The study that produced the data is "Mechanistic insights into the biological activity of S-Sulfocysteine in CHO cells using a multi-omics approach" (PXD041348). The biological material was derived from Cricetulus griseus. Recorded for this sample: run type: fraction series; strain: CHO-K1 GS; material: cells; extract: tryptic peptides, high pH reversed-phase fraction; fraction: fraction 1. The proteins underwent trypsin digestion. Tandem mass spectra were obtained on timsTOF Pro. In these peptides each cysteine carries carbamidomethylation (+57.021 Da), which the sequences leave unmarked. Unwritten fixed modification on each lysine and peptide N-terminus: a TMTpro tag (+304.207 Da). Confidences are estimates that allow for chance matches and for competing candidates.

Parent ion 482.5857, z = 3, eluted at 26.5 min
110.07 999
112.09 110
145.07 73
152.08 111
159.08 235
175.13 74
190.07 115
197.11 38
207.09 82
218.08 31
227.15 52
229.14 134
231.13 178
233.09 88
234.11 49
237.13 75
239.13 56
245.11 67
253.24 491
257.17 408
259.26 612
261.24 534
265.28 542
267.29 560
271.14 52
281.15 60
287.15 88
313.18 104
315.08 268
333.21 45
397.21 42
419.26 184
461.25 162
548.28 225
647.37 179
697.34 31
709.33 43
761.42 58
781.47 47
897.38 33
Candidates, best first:
- NIDNHSAAGSR (confidence 0.99)
PTMs: only the fixed ones | Elemental formula: C52[13C]7H97N19[15N]2O21 | Monoisotopic mass: 1444.7343 Da | Precursor error: +0.6 ppm | Explained intensity: 24% | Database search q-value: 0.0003
Annotated peaks:
- y5, 461.25
- y6, 548.28
- b1, 419.26
- b3, 647.37
- y9-NH3, 897.38
- immonium H, 110.07